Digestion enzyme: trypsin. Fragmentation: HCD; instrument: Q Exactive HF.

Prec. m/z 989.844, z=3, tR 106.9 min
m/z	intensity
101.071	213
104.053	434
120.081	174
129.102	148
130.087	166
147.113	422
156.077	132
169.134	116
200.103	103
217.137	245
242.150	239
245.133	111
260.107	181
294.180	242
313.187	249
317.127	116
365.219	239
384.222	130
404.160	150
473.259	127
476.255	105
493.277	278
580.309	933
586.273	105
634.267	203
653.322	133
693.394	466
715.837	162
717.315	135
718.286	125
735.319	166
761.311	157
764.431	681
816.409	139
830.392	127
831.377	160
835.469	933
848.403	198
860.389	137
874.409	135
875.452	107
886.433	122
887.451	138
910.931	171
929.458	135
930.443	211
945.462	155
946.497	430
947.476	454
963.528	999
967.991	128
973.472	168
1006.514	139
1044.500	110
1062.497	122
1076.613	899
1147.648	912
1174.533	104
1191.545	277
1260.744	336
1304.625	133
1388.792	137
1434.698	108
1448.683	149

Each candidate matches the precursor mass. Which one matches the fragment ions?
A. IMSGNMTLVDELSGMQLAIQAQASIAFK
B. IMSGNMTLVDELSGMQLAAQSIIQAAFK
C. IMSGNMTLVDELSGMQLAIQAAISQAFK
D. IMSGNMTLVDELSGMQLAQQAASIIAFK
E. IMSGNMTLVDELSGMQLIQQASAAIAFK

Which one? C, IMSGNMTLVDELSGMQLAIQAAISQAFK. Number of matched b and y ions: 19 for A, 16 for B, 22 for C, 16 for D and 15 for E.

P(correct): 99%
What each peak is:
immonium Q: 101.071
immonium M: 104.053
immonium F: 120.081
y1-H2O: 129.102
y1-NH3: 130.087
y1: 147.113
int. QA: 200.103
a2: 217.137
int. QL: 242.150
b2: 245.133
int. MQ: 260.107
y2: 294.180
int. QLA: 313.187
int. GMQ: 317.127
y3: 365.219
int. AIQA: 384.222
int. GNMT: 404.160
y9-H2O^2: 473.259
y4-NH3: 476.255
y4: 493.277
y5: 580.309
b6: 634.267
y6: 693.394
b7-NH3: 718.286
b7: 735.319
y7: 764.431
b8-H2O: 830.392
b8-NH3: 831.377
y8: 835.469
b8: 848.403
b9-H2O: 929.458
b9-NH3: 930.443
y9-NH3: 946.497
b9: 947.476
y9: 963.528
b10: 1062.497
y10: 1076.613
y11: 1147.648
b11: 1191.545
y12: 1260.744
b12: 1304.625
y13: 1388.792
b14: 1448.683